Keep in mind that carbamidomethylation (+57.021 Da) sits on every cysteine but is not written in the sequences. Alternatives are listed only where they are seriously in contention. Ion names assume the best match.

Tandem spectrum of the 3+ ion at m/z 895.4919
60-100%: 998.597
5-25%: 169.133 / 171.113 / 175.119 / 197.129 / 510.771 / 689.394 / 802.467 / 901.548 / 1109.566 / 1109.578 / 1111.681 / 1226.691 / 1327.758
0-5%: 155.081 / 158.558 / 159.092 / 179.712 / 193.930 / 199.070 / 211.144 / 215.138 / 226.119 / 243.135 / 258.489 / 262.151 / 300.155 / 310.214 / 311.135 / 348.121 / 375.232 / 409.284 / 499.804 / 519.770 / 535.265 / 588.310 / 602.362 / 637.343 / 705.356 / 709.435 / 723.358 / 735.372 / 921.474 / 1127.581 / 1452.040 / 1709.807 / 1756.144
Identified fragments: 175.12 is y1 +R | 262.15 is y2 +S | 375.23 is y3 +L | 602.36 is y5 +NI | 689.39 is y6 +S | 901.55 is y8 +VI | 998.60 is y9 +P | 499.80 is y9^2 | 1111.68 is y10 +L | 1327.76 is y12 +TD | 171.11 is b2 +AV | 300.16 is b3 +E | 1127.58 is b12 | 1109.58 is b12-18 | 155.08 is int(GP) | 169.13 is int(PV-28) | 197.13 is int(PV) | 211.14 is int(LP) | 215.14 is int(LT) | 310.21 is int(LPV) | 348.12 is int(MTD)
Interpretation: AVEGPSTVLTTAVMTDLPVISNILSR (0.99)
Molecular formula: C117H202N30O39S
Monoisotopic mass: 2683.4466 Da
Precursor mass error: +2.7 ppm
Intensity explained: 68%
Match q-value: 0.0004
Observed mass: 2683.454 Da

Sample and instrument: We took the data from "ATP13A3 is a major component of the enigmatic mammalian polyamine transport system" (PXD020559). Origin (species): Cricetulus griseus. Experimental condition: strain: CHO cells; material: cells; extract: membrane fraction. Cleavage enzyme: trypsin. The data come from Q Exactive HF. Multiply charged fragments may be listed at their singly charged m/z, since the data were charge-deconvoluted.